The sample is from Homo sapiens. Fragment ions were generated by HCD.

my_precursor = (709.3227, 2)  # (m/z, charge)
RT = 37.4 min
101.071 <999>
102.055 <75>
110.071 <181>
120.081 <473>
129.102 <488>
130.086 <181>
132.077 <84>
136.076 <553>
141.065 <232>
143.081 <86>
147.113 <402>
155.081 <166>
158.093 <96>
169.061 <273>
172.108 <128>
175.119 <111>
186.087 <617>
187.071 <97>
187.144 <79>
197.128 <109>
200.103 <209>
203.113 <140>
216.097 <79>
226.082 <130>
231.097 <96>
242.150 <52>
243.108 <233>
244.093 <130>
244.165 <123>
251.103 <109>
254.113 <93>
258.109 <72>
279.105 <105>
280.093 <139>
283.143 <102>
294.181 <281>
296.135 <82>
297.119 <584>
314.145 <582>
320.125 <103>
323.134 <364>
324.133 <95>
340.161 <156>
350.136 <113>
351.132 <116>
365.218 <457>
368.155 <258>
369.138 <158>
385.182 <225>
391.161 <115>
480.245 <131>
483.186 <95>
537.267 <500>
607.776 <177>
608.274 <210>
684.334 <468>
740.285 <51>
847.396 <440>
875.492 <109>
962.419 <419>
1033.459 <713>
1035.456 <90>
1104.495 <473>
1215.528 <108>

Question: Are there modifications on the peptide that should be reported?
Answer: No, none to report.

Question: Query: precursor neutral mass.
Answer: 1416.631 Da, found by subtracting 1.00728 from the m/z and multiplying the difference by 2.

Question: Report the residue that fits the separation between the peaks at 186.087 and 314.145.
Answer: gap=128.058; residue=glutamine (Q); residue mass=128.059

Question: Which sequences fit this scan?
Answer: ANQAADYFGDAFK (very strong)

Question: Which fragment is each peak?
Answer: imm. Q at 101.071, imm. F at 120.081, y1-H2O at 129.102, y1-NH3 at 130.086, imm. Y at 136.076, int. AA at 143.081, y1 at 147.113, a2 at 158.093, b2-NH3 at 169.061, int. QA-CO at 172.108, b2 at 186.087, int. AD at 187.071, int. QA at 200.103, int. NQ at 243.108, int. GDA at 244.093, int. AAD at 258.109, y2 at 294.181, b3-H2O at 296.135, b3-NH3 at 297.119, b3 at 314.145, int. FGD at 320.125, int. ADY at 350.136, y3 at 365.218, b4-NH3 at 368.155, b4 at 385.182, int. FGDA at 391.161, y4 at 480.245, int. DYFG at 483.186, y5 at 537.267, y11-H2O++ at 607.776, y11-NH3++ at 608.274, y6 at 684.334, y7 at 847.396, y8 at 962.419, y9 at 1033.459, y10 at 1104.495, y11-NH3 at 1215.528